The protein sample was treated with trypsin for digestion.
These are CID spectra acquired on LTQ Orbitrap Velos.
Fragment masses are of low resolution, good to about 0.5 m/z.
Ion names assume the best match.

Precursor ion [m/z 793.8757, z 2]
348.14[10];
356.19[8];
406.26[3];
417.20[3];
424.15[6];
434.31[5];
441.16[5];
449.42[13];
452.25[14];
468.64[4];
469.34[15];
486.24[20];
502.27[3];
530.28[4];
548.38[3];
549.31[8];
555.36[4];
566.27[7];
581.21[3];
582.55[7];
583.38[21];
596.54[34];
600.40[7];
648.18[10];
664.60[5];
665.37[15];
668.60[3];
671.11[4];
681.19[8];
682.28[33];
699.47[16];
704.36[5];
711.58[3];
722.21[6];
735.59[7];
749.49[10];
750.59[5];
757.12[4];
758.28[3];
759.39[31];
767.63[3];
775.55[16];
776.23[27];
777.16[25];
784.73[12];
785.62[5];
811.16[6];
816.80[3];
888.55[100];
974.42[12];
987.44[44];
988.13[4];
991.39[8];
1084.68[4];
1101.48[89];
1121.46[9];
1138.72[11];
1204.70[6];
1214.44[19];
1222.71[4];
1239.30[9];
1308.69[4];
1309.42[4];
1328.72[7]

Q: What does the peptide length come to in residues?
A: The peptide is 15 residues long.

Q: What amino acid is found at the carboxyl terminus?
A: Lysine, symbol K.

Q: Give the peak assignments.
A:
  348.14 y4
  356.19 b4-NH3
  449.42 y5
  469.34 b5-NH3
  486.24 b5
  583.38 b6-NH3
  596.54 y6
  600.40 b6
  682.28 b7-NH3
  699.47 b7
  759.39 y7
  784.73 prec-H2O++
  888.55 y8
  974.42 b9-NH3
  987.44 y9
  991.39 b9
  1101.48 y10
  1121.46 b10-NH3
  1138.72 b10
  1214.44 y11
  1308.69 b12-H2O
  1328.72 y12

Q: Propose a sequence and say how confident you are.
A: SGNNLNVEYFTSGGK
Match confidence: very high, 99%

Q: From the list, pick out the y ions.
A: y4, y5, y6, y7, y8, y9, y10, y11 and y12.